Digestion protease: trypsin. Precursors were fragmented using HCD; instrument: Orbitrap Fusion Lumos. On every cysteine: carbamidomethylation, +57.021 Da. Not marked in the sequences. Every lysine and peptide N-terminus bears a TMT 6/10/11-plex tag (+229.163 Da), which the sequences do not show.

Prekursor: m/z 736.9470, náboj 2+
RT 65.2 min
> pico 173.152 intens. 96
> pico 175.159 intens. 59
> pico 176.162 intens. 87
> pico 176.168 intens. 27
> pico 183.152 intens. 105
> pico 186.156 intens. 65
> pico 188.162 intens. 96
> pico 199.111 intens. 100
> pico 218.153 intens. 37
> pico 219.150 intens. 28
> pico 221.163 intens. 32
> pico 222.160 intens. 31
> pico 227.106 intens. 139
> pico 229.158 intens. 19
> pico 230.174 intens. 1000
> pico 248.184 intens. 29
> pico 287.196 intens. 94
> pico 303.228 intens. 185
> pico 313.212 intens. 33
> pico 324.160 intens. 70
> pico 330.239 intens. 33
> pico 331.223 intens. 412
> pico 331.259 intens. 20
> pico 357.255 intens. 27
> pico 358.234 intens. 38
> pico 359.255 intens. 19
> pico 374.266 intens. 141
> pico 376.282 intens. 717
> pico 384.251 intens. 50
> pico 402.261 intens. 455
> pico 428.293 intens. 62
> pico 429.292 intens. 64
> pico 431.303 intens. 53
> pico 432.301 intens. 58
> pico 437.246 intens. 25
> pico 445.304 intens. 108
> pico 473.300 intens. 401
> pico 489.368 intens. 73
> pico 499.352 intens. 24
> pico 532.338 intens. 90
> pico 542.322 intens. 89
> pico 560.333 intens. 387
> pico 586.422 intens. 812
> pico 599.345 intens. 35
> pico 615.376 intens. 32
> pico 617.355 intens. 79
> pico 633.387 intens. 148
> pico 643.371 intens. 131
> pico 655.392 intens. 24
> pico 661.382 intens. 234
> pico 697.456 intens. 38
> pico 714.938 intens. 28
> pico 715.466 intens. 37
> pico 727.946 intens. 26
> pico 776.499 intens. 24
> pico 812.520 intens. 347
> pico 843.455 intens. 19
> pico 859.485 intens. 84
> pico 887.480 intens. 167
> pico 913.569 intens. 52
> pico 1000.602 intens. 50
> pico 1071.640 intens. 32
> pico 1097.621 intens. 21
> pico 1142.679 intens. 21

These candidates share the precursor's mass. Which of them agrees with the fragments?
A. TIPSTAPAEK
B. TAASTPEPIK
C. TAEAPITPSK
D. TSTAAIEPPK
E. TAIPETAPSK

TAASTPEPIK (B). Matched fragment ions of the b and y series: 4 for A, 16 for B, 6 for C, 6 for D and 6 for E.

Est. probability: 99%
Fragment annotation: 230.174 -> intact tag, 586.422 -> y3, 376.282 -> y1, 402.261 -> b2, 331.223 -> b1, 473.300 -> b3, 560.333 -> b4, 812.520 -> y5, 661.382 -> b5, 303.228 -> a1, 887.480 -> b7, 633.387 -> a5, 374.266 -> a2, 227.106 -> internal PE, 643.371 -> b5-18, 445.304 -> a3, 199.111 -> internal TP, 532.338 -> a4, 542.322 -> b4-18, 859.485 -> a7, 489.368 -> y2, 324.160 -> internal PEP, 913.569 -> y6, 384.251 -> b2-18, 1000.602 -> y7, 697.456 -> y4-18, 715.466 -> y4, 1071.640 -> y8, 727.946 -> p-18(2+), 437.246 -> internal PEPI, 1097.621 -> b9, 1142.679 -> y9, 359.255 -> y1-17